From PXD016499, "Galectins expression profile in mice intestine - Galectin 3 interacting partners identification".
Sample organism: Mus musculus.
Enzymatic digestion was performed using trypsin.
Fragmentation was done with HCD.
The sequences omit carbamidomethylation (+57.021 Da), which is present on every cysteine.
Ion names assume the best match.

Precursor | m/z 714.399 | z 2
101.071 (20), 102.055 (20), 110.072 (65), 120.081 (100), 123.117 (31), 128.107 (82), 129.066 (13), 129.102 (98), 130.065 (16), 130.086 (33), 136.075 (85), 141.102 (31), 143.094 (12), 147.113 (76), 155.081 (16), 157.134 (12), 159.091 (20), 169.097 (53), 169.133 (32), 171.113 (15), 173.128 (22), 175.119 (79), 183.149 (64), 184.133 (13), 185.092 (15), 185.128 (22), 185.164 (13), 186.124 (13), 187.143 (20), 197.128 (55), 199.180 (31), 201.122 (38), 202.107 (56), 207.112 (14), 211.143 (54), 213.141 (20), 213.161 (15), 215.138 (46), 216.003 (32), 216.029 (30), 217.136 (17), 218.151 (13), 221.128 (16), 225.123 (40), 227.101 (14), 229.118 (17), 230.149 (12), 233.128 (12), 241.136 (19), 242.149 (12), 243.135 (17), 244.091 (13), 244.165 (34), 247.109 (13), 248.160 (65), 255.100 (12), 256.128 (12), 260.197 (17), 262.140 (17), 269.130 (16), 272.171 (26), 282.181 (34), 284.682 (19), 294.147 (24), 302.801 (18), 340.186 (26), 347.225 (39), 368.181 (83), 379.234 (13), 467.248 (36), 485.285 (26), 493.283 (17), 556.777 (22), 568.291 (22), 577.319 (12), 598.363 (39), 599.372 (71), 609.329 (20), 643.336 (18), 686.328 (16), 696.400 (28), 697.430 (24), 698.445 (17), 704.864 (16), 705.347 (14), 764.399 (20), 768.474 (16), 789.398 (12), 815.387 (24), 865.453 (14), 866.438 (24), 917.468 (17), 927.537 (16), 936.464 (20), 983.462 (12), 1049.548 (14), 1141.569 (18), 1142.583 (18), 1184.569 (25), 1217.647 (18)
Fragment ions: 129.102 (y1-H2O), 130.086 (y1-NH3), 147.113 (y1), 183.149 (a2), 211.143 (b2), 230.149 (y2-CH4SO), 294.147 (y2), 379.234 (b4), 609.329 (y12^2+), 764.399 (y7), 865.453 (y8), 936.464 (y9), 1049.548 (y10), 1217.647 (y12)
Leading candidate: [Delta:H(2)C(2)]-LAPALATGNTVVM[Oxidation]K
ID confidence: low
Other possibilities: none
Measured neutral mass: 1426.783 Da